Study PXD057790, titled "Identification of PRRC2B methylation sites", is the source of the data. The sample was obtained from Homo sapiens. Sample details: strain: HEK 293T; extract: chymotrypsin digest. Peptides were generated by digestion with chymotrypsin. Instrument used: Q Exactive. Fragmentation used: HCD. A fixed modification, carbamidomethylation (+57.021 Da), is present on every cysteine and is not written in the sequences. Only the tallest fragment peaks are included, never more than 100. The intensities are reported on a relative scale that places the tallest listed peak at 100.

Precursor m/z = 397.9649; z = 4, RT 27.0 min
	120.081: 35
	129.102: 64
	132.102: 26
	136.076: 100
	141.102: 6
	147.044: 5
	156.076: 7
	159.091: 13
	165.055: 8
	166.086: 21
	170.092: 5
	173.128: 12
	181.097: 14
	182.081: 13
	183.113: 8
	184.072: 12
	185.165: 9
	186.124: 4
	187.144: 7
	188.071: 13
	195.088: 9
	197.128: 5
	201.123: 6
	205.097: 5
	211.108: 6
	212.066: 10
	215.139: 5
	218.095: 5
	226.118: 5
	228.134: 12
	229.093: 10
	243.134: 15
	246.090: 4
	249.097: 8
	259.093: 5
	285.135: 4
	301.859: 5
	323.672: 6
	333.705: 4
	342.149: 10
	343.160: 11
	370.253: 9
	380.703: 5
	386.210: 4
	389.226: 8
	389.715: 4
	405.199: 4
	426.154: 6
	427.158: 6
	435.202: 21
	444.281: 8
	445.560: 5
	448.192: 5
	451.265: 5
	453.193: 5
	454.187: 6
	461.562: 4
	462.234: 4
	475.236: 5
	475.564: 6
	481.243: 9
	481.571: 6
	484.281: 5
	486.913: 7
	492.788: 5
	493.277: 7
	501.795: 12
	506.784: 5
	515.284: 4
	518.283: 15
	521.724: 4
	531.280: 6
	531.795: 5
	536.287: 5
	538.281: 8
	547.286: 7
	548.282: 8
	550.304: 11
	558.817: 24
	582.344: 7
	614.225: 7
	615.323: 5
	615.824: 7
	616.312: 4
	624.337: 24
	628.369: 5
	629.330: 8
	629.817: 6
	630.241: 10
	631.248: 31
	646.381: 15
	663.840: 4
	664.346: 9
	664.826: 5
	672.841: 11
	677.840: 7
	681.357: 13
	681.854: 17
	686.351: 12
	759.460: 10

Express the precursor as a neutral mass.
The value is 1587.830 Da, the product of (m/z − 1.00728) and 4.

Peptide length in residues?
Residue count: 13.

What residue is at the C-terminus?
L/I (leucine or isoleucine).

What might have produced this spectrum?
INNMNDKIKKEEL
Confidence: 0.99
Runners-up: none close

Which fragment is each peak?
* 132.102 = y1
* 624.337 = y10²⁺
* 558.817 = y9²⁺
* 681.854 = y11²⁺ 13C
* 646.381 = y5
* 518.283 = y4
* 243.134 = y2-H2O
* 681.357 = y11²⁺
* 228.134 = b2
* 501.795 = y8²⁺
* 672.841 = y11-NH3²⁺
* 550.304 = y9-NH3²⁺
* 759.460 = y6
* 444.281 = y7²⁺
* 493.277 = y8-NH3²⁺
* 615.824 = y10-NH3²⁺
* 211.108 = b2-NH3
* 492.788 = y8-H2O²⁺
* 536.287 = b9²⁺
* 628.369 = y5-H2O
* 515.284 = KKEE internal